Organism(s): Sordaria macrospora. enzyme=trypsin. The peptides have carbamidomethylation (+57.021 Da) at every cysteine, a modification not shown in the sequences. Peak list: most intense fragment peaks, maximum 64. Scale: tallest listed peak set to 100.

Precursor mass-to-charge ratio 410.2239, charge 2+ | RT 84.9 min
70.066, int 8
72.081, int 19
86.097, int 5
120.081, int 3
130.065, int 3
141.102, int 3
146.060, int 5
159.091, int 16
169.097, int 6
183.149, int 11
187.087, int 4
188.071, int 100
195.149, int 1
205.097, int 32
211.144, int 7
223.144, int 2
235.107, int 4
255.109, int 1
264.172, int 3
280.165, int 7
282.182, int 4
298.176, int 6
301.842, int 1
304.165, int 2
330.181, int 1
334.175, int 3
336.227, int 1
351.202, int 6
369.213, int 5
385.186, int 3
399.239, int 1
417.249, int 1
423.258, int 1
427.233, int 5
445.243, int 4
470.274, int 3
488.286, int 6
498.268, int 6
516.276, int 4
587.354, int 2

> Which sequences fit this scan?
APISFVW (confidence 98%)

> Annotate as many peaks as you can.
70.066 = Imm-P | 72.081 = Imm-V | 86.097 = Imm-L/I | 120.081 = Imm-F | 141.102 = a2 | 159.091 = Imm-W | 169.097 = b2 | 187.087 = y1-H2O | 205.097 = y1 | 264.172 = b3-H2O | 280.165 = internal PIS-H2O | 282.182 = b3 | 298.176 = internal PIS | 304.165 = y2 | 334.175 = internal SFV | 351.202 = b4-H2O | 369.213 = b4 | 445.243 = internal PISF | 488.286 = a5 | 498.268 = b5-H2O | 516.276 = b5